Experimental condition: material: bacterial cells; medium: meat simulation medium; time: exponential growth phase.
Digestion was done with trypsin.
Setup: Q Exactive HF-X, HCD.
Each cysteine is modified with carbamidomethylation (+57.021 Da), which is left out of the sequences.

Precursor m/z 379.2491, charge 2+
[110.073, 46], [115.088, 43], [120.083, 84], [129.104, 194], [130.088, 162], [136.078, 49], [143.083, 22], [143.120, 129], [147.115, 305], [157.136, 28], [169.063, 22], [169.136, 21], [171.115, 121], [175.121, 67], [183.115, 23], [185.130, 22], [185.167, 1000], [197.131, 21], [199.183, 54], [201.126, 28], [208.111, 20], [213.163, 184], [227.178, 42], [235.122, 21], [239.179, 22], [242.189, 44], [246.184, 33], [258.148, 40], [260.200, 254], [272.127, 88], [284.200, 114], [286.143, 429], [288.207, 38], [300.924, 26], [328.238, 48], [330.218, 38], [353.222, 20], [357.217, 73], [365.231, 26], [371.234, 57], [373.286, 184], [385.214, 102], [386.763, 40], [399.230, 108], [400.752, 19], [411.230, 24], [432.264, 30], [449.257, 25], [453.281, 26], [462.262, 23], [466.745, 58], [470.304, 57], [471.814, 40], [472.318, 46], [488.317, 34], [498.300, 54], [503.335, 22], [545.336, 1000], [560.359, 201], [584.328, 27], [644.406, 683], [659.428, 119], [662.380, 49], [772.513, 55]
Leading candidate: IVGDLLK 0.99
Modified residues: none | Share of listed intensity explained: 71% | Residues whose order the peaks leave open: none
Explained peaks:
[110.073, 46] <none>, [115.088, 43] <none>, [120.083, 84] <none>, [129.104, 194] <y1-18>, [130.088, 162] <y1-17>, [136.078, 49] <none>, [143.083, 22] <none>, [143.120, 129] <none>, [147.115, 305] <y1>, [157.136, 28] <none>, [169.063, 22] <none>, [169.136, 21] <none>, [171.115, 121] <none>, [175.121, 67] <none>, [183.115, 23] <none>, [185.130, 22] <none>, [185.167, 1000] <a2>, [197.131, 21] <none>, [199.183, 54] <internal LL-28>, [201.126, 28] <none>, [208.111, 20] <none>, [213.163, 184] <b2>, [227.178, 42] <internal LL>, [235.122, 21] <none>, [239.179, 22] <none>, [242.189, 44] <a3>, [246.184, 33] <none>, [258.148, 40] <none>, [260.200, 254] <y2>, [272.127, 88] <internal VGD>, [284.200, 114] <none>, [286.143, 429] <internal GDL>, [288.207, 38] <none>, [300.924, 26] <none>, [328.238, 48] <none>, [330.218, 38] <none>, [353.222, 20] <none>, [357.217, 73] <a4>, [365.231, 26] <none>, [371.234, 57] <none>, [373.286, 184] <y3>, [385.214, 102] <b4>, [386.763, 40] <none>, [399.230, 108] <internal GDLL>, [400.752, 19] <none>, [411.230, 24] <none>, [432.264, 30] <none>, [449.257, 25] <none>, [453.281, 26] <none>, [462.262, 23] <none>, [466.745, 58] <none>, [470.304, 57] <y4-18>, [471.814, 40] <none>, [472.318, 46] <none>, [488.317, 34] <y4>, [498.300, 54] <b5>, [503.335, 22] <none>, [545.336, 1000] <y5>, [560.359, 201] <none>, [584.328, 27] <none>, [644.406, 683] <y6>, [659.428, 119] <none>, [662.380, 49] <none>, [772.513, 55] <none>